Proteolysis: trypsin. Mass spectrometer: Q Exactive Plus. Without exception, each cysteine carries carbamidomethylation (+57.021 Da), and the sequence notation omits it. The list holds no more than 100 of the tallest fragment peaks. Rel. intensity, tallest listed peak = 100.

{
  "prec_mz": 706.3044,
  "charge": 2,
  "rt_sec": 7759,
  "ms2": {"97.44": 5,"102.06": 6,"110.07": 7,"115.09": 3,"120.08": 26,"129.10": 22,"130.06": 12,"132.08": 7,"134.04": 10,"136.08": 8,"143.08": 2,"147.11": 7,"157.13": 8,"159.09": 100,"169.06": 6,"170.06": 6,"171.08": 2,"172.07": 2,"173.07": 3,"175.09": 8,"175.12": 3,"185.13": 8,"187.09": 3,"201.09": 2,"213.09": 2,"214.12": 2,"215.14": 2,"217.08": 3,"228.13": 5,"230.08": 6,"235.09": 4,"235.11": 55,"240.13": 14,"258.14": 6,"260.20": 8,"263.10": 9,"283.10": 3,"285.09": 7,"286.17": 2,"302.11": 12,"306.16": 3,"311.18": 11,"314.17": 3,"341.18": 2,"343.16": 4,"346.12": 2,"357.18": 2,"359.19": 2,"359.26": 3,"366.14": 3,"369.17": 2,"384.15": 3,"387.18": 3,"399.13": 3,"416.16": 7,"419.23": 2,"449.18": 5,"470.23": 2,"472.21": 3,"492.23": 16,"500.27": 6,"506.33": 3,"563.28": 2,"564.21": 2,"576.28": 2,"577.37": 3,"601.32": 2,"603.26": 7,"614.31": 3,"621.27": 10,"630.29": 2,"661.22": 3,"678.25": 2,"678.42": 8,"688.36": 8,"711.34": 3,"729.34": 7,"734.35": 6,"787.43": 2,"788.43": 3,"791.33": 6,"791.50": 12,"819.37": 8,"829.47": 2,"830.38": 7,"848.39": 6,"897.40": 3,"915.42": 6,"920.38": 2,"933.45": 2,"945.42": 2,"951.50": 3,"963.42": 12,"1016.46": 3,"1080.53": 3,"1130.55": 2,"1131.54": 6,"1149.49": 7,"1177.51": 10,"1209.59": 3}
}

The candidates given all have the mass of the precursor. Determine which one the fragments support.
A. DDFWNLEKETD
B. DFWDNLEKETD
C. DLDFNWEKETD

B, sequence DFWDNLEKETD. How many b and y ions does each candidate match? 10 for A, 14 for B and 6 for C.

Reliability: 99%
Explained peaks: 159.09 -> immonium W; 235.11 -> a2; 120.08 -> immonium F; 492.23 -> y4; 240.13 -> internal EK-H2O; 963.42 -> y8; 302.11 -> internal WD; 621.27 -> y5; 134.04 -> y1; 1177.51 -> b9; 263.10 -> b2; 1149.49 -> y9; 416.16 -> internal WDN; 603.26 -> y5-H2O; 830.38 -> y7-H2O; 848.39 -> y7; 734.35 -> y6; 791.33 -> b6; 258.14 -> internal EK; 230.08 -> internal DN; 102.06 -> immonium E; 500.27 -> internal LEKE; 228.13 -> internal NL; 449.18 -> b3; 235.09 -> y2; 343.16 -> internal DNL; 387.18 -> internal EKE; 217.08 -> y2-H2O; 661.22 -> b5-NH3; 564.21 -> b4; 678.25 -> b5; 369.17 -> internal EKE-H2O; 920.38 -> b7; 346.12 -> y3-H2O; 945.42 -> y8-H2O; 341.18 -> internal KET-H2O; 357.18 -> internal NLE; 359.19 -> internal KET